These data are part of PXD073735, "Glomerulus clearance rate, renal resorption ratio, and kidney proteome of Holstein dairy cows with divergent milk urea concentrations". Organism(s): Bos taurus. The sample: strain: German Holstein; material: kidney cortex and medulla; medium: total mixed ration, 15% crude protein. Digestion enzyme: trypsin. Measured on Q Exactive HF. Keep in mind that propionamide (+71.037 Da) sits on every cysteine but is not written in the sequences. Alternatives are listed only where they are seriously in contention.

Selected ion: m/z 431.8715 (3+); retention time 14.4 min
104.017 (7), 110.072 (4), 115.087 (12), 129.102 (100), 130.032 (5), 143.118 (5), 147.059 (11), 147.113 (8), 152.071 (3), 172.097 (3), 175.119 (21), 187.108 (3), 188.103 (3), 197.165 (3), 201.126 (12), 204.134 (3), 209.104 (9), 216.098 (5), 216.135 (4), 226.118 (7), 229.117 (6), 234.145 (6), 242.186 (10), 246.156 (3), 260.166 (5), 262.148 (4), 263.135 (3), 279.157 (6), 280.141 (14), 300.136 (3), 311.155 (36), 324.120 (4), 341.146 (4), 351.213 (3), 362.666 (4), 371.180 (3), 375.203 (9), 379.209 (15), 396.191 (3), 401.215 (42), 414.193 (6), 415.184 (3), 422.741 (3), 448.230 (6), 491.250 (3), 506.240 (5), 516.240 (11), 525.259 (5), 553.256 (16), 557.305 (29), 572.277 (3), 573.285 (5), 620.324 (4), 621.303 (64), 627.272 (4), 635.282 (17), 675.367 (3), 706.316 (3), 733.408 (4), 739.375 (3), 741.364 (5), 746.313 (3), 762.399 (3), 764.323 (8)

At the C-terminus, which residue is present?
R, that is, arginine.

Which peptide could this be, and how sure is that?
{"AHAVCPQDPER": "confident"}

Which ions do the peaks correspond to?
110.07 imm H | 175.12 y1 | 209.10 b2 | 280.14 b3 | 341.15 internal PQD | 351.21 a4 | 362.67 y6-NH3(2+) | 371.18 y6(2+) | 379.21 b4 | 401.22 y3 | 516.24 y4 | 525.26 a5 | 553.26 b5 | 627.27 y5-NH3